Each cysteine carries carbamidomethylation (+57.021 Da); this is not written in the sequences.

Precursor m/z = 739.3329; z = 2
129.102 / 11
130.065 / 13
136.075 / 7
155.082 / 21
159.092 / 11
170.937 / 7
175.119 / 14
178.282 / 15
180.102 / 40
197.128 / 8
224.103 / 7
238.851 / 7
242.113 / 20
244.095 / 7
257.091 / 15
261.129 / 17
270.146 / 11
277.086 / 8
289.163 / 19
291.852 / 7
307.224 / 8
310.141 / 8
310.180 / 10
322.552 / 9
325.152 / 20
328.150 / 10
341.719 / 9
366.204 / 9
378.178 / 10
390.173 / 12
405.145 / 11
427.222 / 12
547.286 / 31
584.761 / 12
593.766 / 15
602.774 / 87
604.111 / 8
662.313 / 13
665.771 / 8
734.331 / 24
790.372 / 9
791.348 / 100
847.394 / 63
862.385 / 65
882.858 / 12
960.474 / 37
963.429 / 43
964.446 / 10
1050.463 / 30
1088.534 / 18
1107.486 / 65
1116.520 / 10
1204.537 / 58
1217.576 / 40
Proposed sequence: WSPGSTAGGCVENR
Confidence: 99%
Modifications: only the fixed ones; Theoretical neutral mass: 1476.6416 Da; Precursor mass error: +6.5 ppm; Bonds covered: 9 of 13; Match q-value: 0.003; Neutral mass: 1476.651 Da; Peptide ends: one end was not made by the enzyme
Fragment annotation: y7 = 791.348, y12++ = 602.774, y11 = 1107.486, y8 = 862.385, y12 = 1204.537, y9 = 963.429, y10 = 1050.463, y6 = 734.331, internal-PG = 155.082, internal-SPG = 242.113, y2 = 289.163, y12-H2O++ = 593.766, y1 = 175.119, Imm-W = 159.092, internal-SPG-H2O = 224.103, internal-EN = 244.095

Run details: Protease for the digest: trypsin. Spectra were acquired on Orbitrap Fusion Lumos.